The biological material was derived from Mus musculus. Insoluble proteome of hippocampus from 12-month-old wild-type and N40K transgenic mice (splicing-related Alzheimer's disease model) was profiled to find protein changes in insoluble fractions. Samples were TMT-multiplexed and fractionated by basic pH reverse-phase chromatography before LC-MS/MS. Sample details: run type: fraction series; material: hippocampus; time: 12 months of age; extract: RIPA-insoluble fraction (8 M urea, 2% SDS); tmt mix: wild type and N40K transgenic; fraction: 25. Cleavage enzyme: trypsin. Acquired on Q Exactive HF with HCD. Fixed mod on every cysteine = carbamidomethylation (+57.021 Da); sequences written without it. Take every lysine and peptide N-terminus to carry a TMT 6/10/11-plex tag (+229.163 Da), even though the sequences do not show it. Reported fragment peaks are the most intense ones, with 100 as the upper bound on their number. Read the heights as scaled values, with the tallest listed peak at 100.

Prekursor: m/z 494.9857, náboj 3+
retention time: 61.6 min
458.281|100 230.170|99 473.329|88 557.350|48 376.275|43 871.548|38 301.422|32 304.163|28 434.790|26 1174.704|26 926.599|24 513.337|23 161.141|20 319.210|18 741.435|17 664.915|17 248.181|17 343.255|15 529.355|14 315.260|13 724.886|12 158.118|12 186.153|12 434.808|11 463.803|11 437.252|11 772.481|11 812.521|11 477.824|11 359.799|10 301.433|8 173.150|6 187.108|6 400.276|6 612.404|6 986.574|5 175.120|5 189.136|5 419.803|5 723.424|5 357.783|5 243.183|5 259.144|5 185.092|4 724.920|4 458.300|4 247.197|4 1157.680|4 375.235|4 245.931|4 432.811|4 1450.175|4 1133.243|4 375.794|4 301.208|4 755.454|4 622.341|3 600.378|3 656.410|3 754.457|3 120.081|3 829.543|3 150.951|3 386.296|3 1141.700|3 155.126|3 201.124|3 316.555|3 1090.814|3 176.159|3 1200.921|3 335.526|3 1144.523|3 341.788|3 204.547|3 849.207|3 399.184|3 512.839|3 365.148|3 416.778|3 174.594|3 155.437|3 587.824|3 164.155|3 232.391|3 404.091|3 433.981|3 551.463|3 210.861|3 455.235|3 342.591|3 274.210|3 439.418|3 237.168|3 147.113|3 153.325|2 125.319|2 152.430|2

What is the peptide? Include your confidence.
1) IDVPSLRPK [firm]

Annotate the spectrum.
y1 at 376.275 | y2 at 473.329 | y2^2 at 237.168 | y5 at 829.543 | y6 at 926.599 | y6^2 at 463.803 | y7^2 at 513.337 | b1 at 343.255 | b2 at 458.281 | b3 at 557.350 | b5 at 741.435 | y3-NH3 at 612.404 | y5-NH3 at 812.521 | b5-H2O at 723.424 | a1 at 315.260 | a3 at 529.355 | int DVPS at 399.184 | whole tag at 230.170

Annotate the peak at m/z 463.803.
Peak m/z 463.803 -> y6^2: the last 6 residues (PSLRPK), charge 2+.

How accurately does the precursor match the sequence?
The theoretical value, m/z 494.9851, yields a relative error of +1.2 ppm.

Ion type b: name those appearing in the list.
b1, b2, b3 and b5.